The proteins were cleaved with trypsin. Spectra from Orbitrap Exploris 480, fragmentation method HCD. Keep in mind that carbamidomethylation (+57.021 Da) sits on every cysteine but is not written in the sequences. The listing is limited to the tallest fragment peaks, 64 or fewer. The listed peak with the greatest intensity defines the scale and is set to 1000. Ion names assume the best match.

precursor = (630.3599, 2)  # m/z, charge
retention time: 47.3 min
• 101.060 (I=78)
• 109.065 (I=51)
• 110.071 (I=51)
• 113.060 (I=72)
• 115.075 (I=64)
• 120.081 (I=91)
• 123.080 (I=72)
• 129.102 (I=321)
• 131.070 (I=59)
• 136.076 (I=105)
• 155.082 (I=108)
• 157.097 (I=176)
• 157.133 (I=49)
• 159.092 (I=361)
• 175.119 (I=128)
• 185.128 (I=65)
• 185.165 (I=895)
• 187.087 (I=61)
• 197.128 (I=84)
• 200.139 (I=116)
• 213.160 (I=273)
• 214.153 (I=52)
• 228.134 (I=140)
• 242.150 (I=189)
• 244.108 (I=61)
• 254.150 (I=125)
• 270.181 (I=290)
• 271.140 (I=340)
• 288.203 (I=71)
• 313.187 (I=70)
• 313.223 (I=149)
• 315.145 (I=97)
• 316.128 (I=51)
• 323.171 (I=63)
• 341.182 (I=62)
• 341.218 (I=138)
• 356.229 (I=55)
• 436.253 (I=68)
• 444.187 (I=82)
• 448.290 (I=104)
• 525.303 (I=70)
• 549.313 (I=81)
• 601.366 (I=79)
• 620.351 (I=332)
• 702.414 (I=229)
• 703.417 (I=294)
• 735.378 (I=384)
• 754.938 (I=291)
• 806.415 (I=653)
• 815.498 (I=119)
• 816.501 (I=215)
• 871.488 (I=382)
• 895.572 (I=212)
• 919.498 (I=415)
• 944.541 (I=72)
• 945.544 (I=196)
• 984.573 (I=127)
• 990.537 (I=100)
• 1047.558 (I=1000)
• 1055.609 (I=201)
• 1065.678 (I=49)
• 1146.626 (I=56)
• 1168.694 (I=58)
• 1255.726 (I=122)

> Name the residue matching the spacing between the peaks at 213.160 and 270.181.
That is a gap of 57.021, so it matches glycine (G) (residue mass 57.021).

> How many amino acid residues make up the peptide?
Residues: 12.

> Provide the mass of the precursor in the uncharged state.
Neutral mass: 1258.705 Da; formula: (m/z − 1.00728) × 2.

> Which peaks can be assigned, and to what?
175.119  y1 +R
549.313  y4 +LNF
620.351  y5 +A
735.378  y6 +D
806.415  y7 +A
919.498  y8 +L
990.537  y9 +A
1047.558  y10 +G
1146.626  y11 +V
213.160  b2 +LV
270.181  b3 +G
341.218  b4 +A
185.165  a2
313.223  a4
129.102  int. VG-CO
157.097  int. VG
157.133  int. AL-CO
185.128  int. AL
200.139  int. LN-CO
228.134  int. LN
242.150  int. GAL
313.187  int. GALA
120.081  imm. F

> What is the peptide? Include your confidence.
{"LVGALADALNFR": 0.99}

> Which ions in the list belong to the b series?
b2, b3 and b4.